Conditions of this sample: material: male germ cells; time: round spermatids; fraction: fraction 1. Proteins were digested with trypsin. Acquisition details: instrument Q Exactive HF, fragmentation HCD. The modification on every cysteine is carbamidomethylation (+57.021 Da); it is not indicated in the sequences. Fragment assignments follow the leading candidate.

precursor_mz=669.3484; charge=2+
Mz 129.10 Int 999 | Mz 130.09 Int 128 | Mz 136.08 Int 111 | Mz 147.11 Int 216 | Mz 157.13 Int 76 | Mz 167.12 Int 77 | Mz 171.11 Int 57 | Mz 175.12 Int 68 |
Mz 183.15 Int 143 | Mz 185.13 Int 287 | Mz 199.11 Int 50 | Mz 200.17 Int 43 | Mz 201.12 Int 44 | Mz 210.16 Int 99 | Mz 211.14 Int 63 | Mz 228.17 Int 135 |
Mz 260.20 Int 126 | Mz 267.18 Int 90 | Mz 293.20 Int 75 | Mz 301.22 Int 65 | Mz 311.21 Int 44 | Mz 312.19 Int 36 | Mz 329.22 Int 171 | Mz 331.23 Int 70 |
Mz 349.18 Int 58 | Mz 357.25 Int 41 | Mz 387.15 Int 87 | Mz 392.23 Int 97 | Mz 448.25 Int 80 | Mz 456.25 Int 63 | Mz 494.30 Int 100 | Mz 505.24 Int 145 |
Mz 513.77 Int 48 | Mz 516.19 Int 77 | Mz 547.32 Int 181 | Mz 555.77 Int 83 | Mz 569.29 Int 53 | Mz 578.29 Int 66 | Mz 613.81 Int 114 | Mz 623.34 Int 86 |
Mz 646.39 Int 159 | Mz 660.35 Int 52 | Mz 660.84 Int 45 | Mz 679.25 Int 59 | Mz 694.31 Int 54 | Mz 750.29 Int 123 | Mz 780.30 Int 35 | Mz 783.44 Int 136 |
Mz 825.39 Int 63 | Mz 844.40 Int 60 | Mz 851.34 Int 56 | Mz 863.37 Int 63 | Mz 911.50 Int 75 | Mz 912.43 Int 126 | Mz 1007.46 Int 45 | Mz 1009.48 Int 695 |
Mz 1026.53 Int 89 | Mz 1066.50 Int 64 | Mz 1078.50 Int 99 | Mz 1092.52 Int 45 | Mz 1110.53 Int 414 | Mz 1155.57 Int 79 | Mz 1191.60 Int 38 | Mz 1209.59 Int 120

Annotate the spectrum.
y1-H2O (129.10); y1-NH3 (130.09); Imm-Y (136.08); y1 (147.11); internal-AL-CO (157.13); internal-TP-CO (171.11); internal-AL (185.13); internal-TP (199.11); a2 (200.17); internal-VT (201.12); b2-H2O (210.16); b2-NH3 (211.14); b2 (228.17); y2 (260.20); a3 (301.22); b3-H2O (311.21); b3-NH3 (312.19); b3 (329.22); y3 (331.23); b7-H2O++ (349.18); internal-PSSD (387.15); y4 (494.30); y9++ (505.24); internal-PSSDE (516.19); y10++ (555.77); y5 (623.34); precursor-H2O++ (660.35); precursor-NH3++ (660.84); internal-PSSDEY (679.25); y7 (825.39); b8 (844.40); y8 (912.43); b9 (1007.46); y9 (1009.48); b10 (1078.50); y10-H2O (1092.52); y10 (1110.53); b11 (1191.60); y11 (1209.59)

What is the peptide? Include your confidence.
- KVTPSSDEYALK | 0.99

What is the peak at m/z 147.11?
Ion y1 is the peak at m/z 147.11: the last residue (K), charge 1+.